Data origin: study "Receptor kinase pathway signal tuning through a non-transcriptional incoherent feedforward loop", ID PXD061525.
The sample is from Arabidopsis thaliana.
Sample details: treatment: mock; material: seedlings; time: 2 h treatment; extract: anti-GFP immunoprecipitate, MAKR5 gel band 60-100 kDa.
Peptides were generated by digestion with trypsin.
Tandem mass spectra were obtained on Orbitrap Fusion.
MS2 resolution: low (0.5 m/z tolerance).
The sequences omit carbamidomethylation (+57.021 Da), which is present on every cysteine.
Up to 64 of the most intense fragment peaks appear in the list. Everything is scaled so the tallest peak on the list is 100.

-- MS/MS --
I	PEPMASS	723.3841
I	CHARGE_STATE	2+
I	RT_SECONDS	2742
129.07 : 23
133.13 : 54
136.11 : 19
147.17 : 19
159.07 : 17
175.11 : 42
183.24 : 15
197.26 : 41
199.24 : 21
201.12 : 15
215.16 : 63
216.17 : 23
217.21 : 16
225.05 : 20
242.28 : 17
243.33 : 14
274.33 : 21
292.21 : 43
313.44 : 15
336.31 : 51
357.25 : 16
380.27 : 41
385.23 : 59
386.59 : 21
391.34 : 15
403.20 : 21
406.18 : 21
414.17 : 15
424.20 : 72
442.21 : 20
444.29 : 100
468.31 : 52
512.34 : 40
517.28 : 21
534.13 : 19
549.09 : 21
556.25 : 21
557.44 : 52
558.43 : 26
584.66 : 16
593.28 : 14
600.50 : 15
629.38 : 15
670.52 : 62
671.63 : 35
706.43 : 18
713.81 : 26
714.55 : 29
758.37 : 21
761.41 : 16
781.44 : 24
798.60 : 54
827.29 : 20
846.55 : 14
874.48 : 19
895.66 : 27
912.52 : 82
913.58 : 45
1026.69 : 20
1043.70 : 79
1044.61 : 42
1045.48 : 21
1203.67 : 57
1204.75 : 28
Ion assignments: y1 at 175.11 | y2 at 274.33 | y4 at 444.29 | y5 at 557.44 | y6 at 670.52 | y7 at 798.60 | y8 at 912.52 | y9 at 1043.70 | y10 at 1203.67 | b3 at 403.20 | b4 at 534.13 | b3-H2O at 385.23 | b6-H2O at 758.37 | a2 at 215.16 | prec-H2O++ at 714.55 | y6 M+1 at 671.63 | y8 M+1 at 913.58 | y9 M+1 at 1044.61 | y10 M+1 at 1204.75
Hits:
1. ELCMNQLIGLVR (confident)
PTMs: only the fixed ones
Chemical formula: C61H108N18O18S2
Monoisotopic mass: 1444.7530 Da
Error: +0.4 ppm
Cleavages seen: 9 of 11
Measured neutral mass: 1444.754 Da
Stretches of unproven order: E1-L2, G9-L10